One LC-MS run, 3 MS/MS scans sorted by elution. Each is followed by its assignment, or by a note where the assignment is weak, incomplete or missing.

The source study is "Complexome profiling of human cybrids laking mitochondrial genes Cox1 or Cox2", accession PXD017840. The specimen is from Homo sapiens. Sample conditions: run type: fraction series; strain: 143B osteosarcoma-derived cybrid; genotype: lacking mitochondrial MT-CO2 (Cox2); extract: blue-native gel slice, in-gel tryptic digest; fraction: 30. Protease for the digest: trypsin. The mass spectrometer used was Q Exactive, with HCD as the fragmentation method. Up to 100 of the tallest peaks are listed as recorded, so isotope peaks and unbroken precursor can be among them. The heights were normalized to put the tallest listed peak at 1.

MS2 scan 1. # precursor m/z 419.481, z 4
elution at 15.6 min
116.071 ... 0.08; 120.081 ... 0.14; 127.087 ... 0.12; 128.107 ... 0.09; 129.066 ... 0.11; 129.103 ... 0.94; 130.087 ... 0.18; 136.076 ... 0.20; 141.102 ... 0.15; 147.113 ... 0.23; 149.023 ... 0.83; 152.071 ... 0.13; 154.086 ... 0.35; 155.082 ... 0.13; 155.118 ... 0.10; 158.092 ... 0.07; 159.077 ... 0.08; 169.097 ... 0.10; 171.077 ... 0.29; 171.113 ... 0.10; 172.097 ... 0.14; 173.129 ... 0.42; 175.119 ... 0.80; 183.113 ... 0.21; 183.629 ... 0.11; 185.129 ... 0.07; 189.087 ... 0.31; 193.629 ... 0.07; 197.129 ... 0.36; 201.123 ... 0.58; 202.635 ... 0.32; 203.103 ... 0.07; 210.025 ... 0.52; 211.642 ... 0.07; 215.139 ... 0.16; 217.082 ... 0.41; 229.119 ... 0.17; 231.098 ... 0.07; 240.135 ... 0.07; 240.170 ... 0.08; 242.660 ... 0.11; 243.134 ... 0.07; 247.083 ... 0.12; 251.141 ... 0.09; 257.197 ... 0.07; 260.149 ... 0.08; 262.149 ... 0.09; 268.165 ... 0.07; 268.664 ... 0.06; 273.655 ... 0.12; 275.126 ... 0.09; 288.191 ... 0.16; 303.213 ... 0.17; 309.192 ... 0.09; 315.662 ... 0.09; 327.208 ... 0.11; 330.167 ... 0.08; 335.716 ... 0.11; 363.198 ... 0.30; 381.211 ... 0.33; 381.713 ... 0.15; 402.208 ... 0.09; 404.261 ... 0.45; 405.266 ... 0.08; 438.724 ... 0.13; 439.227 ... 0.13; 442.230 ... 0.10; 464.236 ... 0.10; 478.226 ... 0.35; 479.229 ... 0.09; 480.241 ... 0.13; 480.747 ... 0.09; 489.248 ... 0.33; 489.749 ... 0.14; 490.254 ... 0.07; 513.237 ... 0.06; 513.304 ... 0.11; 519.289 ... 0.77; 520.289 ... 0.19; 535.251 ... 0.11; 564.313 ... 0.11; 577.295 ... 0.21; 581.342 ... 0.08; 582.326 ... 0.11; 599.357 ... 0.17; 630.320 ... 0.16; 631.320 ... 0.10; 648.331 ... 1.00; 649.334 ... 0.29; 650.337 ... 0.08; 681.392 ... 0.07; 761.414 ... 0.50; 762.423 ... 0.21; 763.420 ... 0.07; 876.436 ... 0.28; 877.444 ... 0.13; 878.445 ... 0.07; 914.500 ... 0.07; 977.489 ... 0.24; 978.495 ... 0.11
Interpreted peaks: 175.119 [y1 +R] | 648.331 [y5] | 761.414 [y6 +I] | 381.211 [y6^2+] | 876.436 [y7 +D] | 438.724 [y7^2+] | 914.500 [b8] | 158.092 [y1-NH3] | 630.320 [y5-H2O] | 315.662 [y5-H2O^2+] | 381.713 [y6^2+ isotope] | 439.227 [y7^2+ isotope] | 631.320 [y5-H2O isotope] | 649.334 [y5 isotope] | 650.337 [y5 2nd isotope] | 762.423 [y6 isotope] | 763.420 [y6 2nd isotope] | 877.444 [y7 isotope] | 878.445 [y7 2nd isotope]
First choice: LKKNTVDDISE(cam)SLR (confidence 35%)

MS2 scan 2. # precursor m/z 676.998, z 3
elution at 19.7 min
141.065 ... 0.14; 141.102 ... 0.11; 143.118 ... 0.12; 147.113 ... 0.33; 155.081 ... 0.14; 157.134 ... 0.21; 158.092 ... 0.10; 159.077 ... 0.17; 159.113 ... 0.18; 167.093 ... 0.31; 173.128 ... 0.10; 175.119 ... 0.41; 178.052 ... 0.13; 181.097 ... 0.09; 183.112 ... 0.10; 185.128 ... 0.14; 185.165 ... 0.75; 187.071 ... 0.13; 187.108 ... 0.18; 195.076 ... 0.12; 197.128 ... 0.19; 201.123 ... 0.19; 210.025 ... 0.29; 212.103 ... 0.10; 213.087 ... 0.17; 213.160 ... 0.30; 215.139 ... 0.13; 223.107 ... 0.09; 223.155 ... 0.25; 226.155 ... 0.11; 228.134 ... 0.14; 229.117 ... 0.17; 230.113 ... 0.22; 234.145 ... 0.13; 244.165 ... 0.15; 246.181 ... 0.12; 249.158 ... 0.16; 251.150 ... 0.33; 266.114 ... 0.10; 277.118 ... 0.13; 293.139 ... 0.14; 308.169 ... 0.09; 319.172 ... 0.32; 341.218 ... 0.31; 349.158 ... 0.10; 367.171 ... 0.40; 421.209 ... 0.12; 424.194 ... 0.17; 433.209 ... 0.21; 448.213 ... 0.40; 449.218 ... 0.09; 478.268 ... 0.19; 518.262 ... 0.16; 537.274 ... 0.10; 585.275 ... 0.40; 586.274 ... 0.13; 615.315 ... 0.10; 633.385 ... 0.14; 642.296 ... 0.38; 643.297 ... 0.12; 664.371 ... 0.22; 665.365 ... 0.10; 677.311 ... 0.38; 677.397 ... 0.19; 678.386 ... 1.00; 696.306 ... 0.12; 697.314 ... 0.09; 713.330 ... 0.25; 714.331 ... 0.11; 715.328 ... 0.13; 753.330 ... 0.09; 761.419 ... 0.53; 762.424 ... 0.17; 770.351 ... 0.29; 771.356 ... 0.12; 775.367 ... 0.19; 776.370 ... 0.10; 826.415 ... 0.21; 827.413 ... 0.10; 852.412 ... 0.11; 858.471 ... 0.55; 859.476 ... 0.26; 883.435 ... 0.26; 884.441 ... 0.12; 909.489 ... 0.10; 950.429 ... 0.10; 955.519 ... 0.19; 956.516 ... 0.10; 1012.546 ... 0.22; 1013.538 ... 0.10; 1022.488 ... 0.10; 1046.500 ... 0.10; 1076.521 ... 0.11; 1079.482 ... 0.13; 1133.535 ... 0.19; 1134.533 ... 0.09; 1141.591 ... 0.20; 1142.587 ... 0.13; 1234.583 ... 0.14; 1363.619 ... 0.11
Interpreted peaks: 175.119 [y1 +R] | 319.172 [y3 +SG] | 448.213 [y4 +E] | 585.275 [y5 +H] | 293.139 [y5^2+] | 713.330 [y6 +Q] | 826.415 [y7 +L] | 1076.521 [y9 +SY] | 1363.619 [y11 +E(cam)T] | 775.367 [y13^2+ +SV] | 230.113 [b2 +TQ] | 367.171 [b3 +H] | 852.412 [b7] | 158.092 [y1-NH3] | 696.306 [y6-NH3] | 212.103 [b2-H2O] | 213.087 [b2-NH3] | 349.158 [b3-H2O] | 1022.488 [b9-H2O] | 449.218 [y4 isotope] | 586.274 [y5 isotope] | 697.314 [y6-NH3 isotope] | 714.331 [y6 isotope] | 827.413 [y7 isotope]
First choice: TQHLSVE(cam)TSYLQHESGR (confidence 50%); alternatively TQHLSVETSYLQH(cam)ESGR (confidence 20%)
These differ only in where the modification sits.

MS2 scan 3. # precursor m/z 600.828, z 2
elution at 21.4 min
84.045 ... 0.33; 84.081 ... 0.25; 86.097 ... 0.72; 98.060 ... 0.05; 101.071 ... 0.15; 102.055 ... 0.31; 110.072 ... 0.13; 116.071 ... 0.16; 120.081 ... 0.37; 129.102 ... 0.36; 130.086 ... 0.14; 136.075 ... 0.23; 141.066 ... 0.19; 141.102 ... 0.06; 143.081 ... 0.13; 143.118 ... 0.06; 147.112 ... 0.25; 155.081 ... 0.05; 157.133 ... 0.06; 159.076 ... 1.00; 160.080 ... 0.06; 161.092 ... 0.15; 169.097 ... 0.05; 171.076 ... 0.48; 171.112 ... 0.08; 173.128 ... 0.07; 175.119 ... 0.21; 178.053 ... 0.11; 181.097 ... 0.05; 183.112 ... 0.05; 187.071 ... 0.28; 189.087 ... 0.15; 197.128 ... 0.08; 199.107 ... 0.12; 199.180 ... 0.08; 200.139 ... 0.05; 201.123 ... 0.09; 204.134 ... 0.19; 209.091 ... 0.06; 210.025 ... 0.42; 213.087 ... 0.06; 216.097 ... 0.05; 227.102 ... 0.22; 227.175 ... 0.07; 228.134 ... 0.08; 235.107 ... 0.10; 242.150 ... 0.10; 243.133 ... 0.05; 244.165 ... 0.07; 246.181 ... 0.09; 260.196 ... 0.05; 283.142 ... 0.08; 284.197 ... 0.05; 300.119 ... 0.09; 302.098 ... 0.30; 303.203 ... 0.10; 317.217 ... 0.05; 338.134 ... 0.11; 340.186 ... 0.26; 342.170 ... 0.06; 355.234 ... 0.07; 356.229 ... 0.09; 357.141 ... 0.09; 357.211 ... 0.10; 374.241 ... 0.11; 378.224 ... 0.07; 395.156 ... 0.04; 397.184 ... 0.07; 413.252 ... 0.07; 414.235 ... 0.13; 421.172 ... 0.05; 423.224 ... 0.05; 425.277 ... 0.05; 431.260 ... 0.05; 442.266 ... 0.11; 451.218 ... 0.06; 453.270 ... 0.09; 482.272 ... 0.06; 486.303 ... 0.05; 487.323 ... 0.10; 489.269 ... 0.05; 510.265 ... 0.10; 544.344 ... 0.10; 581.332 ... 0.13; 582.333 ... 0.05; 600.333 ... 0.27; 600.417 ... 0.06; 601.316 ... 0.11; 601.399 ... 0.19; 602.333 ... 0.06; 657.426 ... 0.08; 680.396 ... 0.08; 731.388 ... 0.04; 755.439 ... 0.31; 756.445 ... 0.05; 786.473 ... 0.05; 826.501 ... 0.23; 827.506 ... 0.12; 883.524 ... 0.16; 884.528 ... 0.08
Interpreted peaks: 147.112 [y1 +K] | 246.181 [y2 +V] | 374.241 [y3 +Q] | 487.323 [y4 +I] | 786.473 [y6 +E(cam)L] | 883.524 [y7 +P] | 442.266 [y7^2+] | 189.087 [b2 +ST] | 129.102 [y1-H2O] | 130.086 [y1-NH3] | 356.229 [y3-H2O] | 357.211 [y3-NH3] | 171.076 [b2-H2O] | 300.119 [b3-H2O] | 161.092 [a2] | 355.234 [internal LIQ] | 84.045 [imm(E-H2O)] | 84.081 [imm(K-NH3)] | 86.097 [imm(L/I)] | 101.071 [imm(Q)] | 102.055 [imm(E)] | 884.528 [y7 isotope]
First choice: STEPE(cam)LIQVK (confidence 35%)